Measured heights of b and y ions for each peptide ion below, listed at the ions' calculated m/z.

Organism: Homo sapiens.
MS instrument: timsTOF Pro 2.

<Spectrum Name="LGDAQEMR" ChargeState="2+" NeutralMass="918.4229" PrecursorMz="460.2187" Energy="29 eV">
<mass_to_charge>286.140 306.159 357.177 435.202 563.261 634.298 745.319 749.325 806.346</mass_to_charge>
<int>375 336 235 479 371 656 104 502 1000</int>
<label>"b3" "y2" "b4" "y3" "y4" "y5" "b7" "y6" "y7"</label>
</Spectrum>

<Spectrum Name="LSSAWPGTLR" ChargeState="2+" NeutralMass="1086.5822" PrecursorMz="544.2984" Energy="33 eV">
<mass_to_charge>288.155 288.203 359.193 389.251 446.272 543.325 545.272 642.325 699.346 729.404 800.441 887.473 913.478 974.505</mass_to_charge>
<int>132 338 93 265 534 1000 505 451 191 520 387 711 358 284</int>
<label>"b3" "y2" "b4" "y3" "y4" "y5" "b5" "b6" "b7" "y6" "y7" "y8" "b9" "y9"</label>
</Spectrum>

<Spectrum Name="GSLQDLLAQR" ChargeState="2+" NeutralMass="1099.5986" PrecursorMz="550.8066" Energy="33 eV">
<mass_to_charge>303.178 374.215 487.299 600.383 614.314 715.410 727.398 843.468 956.552</mass_to_charge>
<int>458 503 542 1000 162 827 480 815 106</int>
<label>"y2" "y3" "y4" "y5" "b6" "y6" "b7" "y7" "y8"</label>
</Spectrum>

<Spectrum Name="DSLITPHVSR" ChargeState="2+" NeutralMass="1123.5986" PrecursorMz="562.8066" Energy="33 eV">
<mass_to_charge>203.066 316.150 361.219 429.234 498.278 530.282 595.331 696.379 764.394 809.463 863.462 922.547</mass_to_charge>
<int>337 155 255 158 295 271 699 1000 73 447 61 179</int>
<label>"b2" "b3" "y3" "b4" "y4" "b5" "y5" "y6" "b7" "y7" "b8" "y8"</label>
</Spectrum>

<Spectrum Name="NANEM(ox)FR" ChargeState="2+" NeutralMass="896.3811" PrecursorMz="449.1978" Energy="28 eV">
<mass_to_charge>322.187 469.223 598.265 712.308 783.345</mass_to_charge>
<int>889 1000 402 778 444</int>
<label>"y2" "y3" "y4" "y5" "y6"</label>
</Spectrum>

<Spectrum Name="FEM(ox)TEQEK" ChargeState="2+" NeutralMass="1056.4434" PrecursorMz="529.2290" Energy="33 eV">
<mass_to_charge>277.118 404.214 424.154 525.201 533.257 634.304 654.244 781.340 910.382</mass_to_charge>
<int>885 540 216 619 482 439 94 1000 532</int>
<label>"b2" "y3" "b3" "b4" "y4" "y5" "b5" "y6" "y7"</label>
</Spectrum>

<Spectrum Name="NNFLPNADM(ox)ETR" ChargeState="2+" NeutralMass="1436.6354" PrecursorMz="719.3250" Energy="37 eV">
<mass_to_charge>229.093 376.162 489.246 552.245 667.272 738.309 852.352 886.405 949.404 1062.488 1209.557 1323.600</mass_to_charge>
<int>354 826 259 354 287 326 51 275 1000 247 163 107</int>
<label>"b2" "b3" "b4" "y4" "y5" "y6" "y7" "b8" "y8" "y9" "y10" "y11"</label>
</Spectrum>

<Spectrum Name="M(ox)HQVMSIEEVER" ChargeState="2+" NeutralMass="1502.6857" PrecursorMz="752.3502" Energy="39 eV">
<mass_to_charge>413.160 512.229 532.273 643.269 661.315 730.301 774.399 861.431 992.472 1091.540 1200.539 1219.599</mass_to_charge>
<int>1000 645 776 974 947 934 382 895 197 487 263 697</int>
<label>"b3" "b4" "y4" "b5" "y5" "b6" "y6" "y7" "y8" "y9" "b10" "y10"</label>
</Spectrum>

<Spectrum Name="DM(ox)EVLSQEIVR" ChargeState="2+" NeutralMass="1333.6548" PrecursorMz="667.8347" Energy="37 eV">
<mass_to_charge>263.070 387.271 392.112 491.181 516.314 604.265 644.373 731.405 844.489 943.557 948.398 1061.482 1072.600</mass_to_charge>
<int>251 465 353 438 273 139 369 808 824 1000 438 235 433</int>
<label>"b2" "y3" "b3" "b4" "y4" "b5" "y5" "y6" "y7" "y8" "b8" "b9" "y9"</label>
</Spectrum>

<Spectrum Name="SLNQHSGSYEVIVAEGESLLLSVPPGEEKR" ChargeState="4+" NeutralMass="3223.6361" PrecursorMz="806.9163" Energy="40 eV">
<mass_to_charge>487.720 552.241 601.775 618.321 658.318 667.316 715.373 777.430 807.892 811.369 812.426 870.462 905.981 911.495 955.515 974.433 998.527 1012.057 1103.475 1111.611 1202.544 1315.628 1391.717 1424.811</mass_to_charge>
<int>741 861 722 657 583 676 435 1000 796 583 602 741 704 407 120 944 981 370 204 583 324 417 83 333</int>
<label>"b9^2" "b10^2" "b11^2" "y5" "b12^2" "b6" "y6" "y14^2" "b15^2" "b8" "y7" "y16^2" "y17^2" "y8" "y18^2" "b9" "y9" "y19^2" "b10" "y10" "b11" "b12" "y26^2" "y13"</label>
</Spectrum>

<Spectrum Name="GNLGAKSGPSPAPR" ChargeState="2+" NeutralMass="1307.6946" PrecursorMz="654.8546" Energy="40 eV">
<mass_to_charge>342.177 413.214 782.416 896.495 966.500 967.532 1134.590</mass_to_charge>
<int>401 667 395 1000 367 503 374</int>
<label>"b4" "b5" "b9" "y9" "b11" "y10" "b13"</label>
</Spectrum>

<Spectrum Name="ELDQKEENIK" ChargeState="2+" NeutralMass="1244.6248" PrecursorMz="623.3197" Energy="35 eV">
<mass_to_charge>374.240 614.314 632.325 760.420 872.400 888.479 986.443 1003.505 1099.527</mass_to_charge>
<int>514 1000 596 411 301 562 418 404 384</int>
<label>"y3" "b5" "y5" "y6" "b7" "y7" "b8" "y8" "b9"</label>
</Spectrum>

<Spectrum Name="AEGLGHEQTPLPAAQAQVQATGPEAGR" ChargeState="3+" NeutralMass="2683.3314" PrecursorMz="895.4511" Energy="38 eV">
<mass_to_charge>557.286 586.294 651.328 686.846 687.342 750.876 758.379 776.397 786.394 850.424 886.438 899.958 923.422 931.990 963.987 985.506 996.019 1050.029 1113.565 1133.559 1184.602 1230.611 1312.660 1500.744 1571.781 1699.840</mass_to_charge>
<int>510 510 455 476 441 63 273 531 1000 392 797 503 364 623 322 308 552 385 182 623 140 573 497 301 210 364</int>
<label>"y11^2" "y6" "b13^2" "b14^2" "y7" "b15^2" "y8" "y16^2" "b16^2" "b17^2" "y9" "b18^2" "b9" "y19^2" "b19^2" "y10" "y20^2" "b21^2" "y11" "b11" "y12" "b12" "y13" "b15" "b16" "b17"</label>
</Spectrum>